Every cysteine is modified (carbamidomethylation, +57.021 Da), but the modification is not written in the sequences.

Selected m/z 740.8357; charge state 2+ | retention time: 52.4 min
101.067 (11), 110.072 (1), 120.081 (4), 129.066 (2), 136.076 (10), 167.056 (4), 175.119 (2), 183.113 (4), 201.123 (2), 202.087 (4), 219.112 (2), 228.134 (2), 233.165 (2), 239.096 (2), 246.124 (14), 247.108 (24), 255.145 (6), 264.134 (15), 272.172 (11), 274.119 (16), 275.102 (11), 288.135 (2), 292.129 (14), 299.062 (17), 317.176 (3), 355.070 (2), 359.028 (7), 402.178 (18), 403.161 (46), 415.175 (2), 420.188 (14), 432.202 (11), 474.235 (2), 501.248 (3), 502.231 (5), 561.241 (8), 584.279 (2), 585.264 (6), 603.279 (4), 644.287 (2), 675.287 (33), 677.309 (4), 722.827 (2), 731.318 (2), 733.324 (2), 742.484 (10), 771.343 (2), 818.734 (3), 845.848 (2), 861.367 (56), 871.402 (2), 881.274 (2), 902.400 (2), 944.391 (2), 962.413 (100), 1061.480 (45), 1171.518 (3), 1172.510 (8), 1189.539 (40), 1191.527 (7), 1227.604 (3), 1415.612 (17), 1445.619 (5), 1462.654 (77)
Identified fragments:
ion	m/z
y(1) +R	175.119
y(2) +P	272.172
y(3) +C	432.202
y(4) +E	561.241
y(5) +N	675.287
y(6) +W	861.367
y(7) +T	962.413
y(8) +V	1061.480
y(9) +Q	1189.539
b(2) +QY	292.129
b(3) +Q	420.188
y(2)-17	255.145
y(3)-17	415.175
y(9)-17	1172.510
b(2)-18	274.119
b(2)-17	275.102
b(3)-18	402.178
b(3)-17	403.161
b(4)-18	501.248
b(4)-17	502.231
b(5)-17	603.279
a(2)	264.134
VT-18 internal	183.113
VT internal	201.123
QV internal	228.134
TW internal	288.135
imm Y	136.076
Likeliest peptide: QYQVTWNECPR
Est. probability: 99%
Alternatives: none
Modified residues: only the fixed ones; Calculated mass: 1479.6565 Da; Backbone bonds with an ion: 9 of 10; Order not shown by the fragments: Q1-Y2

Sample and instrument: The material is from Drosophila melanogaster. Sample details: strain: w1118; material: sperm from seminal vesicles; time: 7 days old; medium: cornmeal medium. Digestion enzyme: trypsin. Spectrometer: Q Exactive.